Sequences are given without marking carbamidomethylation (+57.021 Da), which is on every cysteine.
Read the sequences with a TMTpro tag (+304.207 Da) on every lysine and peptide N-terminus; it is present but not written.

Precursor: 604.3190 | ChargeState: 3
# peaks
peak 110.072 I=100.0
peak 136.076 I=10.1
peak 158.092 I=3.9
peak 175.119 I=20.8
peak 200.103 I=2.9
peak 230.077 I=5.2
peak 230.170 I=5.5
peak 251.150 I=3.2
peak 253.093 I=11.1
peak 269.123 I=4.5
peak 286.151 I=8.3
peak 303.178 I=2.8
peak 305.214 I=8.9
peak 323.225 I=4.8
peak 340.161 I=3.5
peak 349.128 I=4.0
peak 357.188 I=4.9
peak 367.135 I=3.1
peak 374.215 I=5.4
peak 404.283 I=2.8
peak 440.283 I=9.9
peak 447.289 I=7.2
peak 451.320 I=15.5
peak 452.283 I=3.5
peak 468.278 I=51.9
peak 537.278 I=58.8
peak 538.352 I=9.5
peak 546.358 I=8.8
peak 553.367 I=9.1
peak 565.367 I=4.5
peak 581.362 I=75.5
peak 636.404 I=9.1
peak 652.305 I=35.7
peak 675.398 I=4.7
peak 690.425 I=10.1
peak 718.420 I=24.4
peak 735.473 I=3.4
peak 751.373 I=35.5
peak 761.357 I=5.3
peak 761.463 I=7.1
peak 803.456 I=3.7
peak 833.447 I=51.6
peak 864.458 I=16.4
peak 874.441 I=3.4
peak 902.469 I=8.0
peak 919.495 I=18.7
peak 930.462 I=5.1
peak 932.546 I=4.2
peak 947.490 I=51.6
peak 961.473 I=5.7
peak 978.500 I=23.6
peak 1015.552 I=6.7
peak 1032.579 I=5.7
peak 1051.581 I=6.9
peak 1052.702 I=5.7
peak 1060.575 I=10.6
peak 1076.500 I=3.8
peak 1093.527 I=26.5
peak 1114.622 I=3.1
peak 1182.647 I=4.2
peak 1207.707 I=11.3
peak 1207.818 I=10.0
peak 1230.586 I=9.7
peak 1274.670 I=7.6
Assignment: YLHDNLVDYAQR
Assignment confidence: 99%
Modifications: only the fixed ones
Elemental formula: C75[13C]7H124N20[15N]2O24
Calculated monoisotopic mass: 1809.9334 Da
Precursor error: +1.0 ppm
Share of listed intensity explained: 81%
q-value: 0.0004
Organism: Python bivittatus
Neutral mass: 1809.935 Da
Fragment matches: 175.119 -> y1, 303.178 -> y2, 374.215 -> y3, 537.278 -> y4, 652.305 -> y5, 751.373 -> y6, 864.458 -> y7, 978.500 -> y8, 1093.527 -> y9, 1230.586 -> y10, 468.278 -> b1, 581.362 -> b2, 718.420 -> b3, 833.447 -> b4, 947.490 -> b5, 1060.575 -> b6, 1274.670 -> b8, 158.092 -> y1-NH3, 286.151 -> y2-NH3, 357.188 -> y3-NH3, 961.473 -> y8-NH3, 1076.500 -> y9-NH3, 930.462 -> b5-NH3, 440.283 -> a1, 553.367 -> a2, 690.425 -> a3, 919.495 -> a5, 1032.579 -> a6, 200.103 -> internal-AQ, 230.077 -> internal-DN, 251.150 -> internal-LH, 253.093 -> internal-HD, 367.135 -> internal-HDN, 110.072 -> imm. H, 136.076 -> imm. Y, 305.214 -> tag ion

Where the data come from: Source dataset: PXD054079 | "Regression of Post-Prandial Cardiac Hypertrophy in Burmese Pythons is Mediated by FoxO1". Species: Python bivittatus. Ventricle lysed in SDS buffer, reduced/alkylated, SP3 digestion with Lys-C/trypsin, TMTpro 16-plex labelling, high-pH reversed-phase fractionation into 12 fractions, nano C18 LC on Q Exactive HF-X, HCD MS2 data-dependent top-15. The sample: material: heart ventricle tissue; mixed: pooled feeding timepoints (TMT multiplex). For digestion, trypsin was used. Data were collected on Q Exactive HF-X. The peak lists were processed by MaxQuant, which moves fragments of known charge to their 1+ m/z.